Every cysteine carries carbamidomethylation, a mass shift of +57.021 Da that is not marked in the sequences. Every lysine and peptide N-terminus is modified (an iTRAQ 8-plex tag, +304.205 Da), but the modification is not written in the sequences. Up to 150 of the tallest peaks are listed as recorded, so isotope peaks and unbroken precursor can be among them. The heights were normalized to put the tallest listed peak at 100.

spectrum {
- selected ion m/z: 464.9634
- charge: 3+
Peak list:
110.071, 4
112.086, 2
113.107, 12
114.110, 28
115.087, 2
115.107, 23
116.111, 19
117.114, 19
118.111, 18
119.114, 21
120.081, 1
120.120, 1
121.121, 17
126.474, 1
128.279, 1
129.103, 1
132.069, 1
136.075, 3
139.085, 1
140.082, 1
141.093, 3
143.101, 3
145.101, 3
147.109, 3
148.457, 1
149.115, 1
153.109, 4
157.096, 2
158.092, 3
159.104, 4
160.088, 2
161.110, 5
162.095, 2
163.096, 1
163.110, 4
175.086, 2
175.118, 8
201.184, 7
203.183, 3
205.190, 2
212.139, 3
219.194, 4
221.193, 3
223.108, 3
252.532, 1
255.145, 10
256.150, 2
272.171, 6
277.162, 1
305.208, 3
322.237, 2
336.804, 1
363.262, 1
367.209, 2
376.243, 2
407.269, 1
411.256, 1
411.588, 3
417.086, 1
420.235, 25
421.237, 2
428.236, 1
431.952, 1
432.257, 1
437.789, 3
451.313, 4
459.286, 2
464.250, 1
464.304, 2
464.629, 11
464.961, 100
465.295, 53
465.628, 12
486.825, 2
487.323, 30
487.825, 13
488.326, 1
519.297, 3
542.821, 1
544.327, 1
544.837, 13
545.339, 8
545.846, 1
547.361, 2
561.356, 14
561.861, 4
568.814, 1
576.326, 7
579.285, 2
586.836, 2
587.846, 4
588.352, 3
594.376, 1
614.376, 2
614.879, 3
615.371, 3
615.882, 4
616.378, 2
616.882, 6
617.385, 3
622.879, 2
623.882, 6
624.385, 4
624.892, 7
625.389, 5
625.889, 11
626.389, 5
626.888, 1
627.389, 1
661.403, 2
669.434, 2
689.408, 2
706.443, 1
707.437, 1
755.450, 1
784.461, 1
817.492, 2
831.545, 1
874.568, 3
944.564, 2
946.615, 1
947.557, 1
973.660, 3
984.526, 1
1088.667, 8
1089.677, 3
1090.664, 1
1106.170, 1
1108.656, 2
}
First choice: DVGLKPR
Reliability: confident
Alternatives: none found
Modifications: only the fixed ones; Precursor error: -1.9 ppm; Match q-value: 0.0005; Observed mass: 1391.868 Da
Ions assigned:
112.09  immonium R-17
113.11  reporter
114.11  reporter
115.11  reporter
116.11  reporter
117.11  reporter
118.11  reporter
119.11  reporter
120.12  reporter
121.12  reporter
158.09  y1-17
175.12  y1
255.15  y2-17
256.15  y2-17 M+1
272.17  y2
305.21  intact tag
420.24  b1
421.24  b1 M+1
437.79  y5^2+
459.29  p-17^3+
464.96  p^3+
465.30  p^3+ M+1
465.63  p^3+ M+2
487.32  y6^2+
487.83  y6^2+ M+1
488.33  y6^2+ M+2
519.30  b2
561.36  b5^2+
561.86  b5^2+ M+1
576.33  b3
689.41  b4
874.57  y5

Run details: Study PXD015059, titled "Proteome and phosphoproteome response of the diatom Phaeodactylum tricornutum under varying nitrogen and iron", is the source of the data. The sample under study is from Phaeodactylum tricornutum. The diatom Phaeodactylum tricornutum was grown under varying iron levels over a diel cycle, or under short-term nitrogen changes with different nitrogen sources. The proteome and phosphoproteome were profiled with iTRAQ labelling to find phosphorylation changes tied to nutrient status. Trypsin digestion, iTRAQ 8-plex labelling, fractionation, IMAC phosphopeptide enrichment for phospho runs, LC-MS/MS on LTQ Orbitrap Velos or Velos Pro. Sample details: material: cells. Enzyme: trypsin. Acquisition was done on LTQ Orbitrap Velos.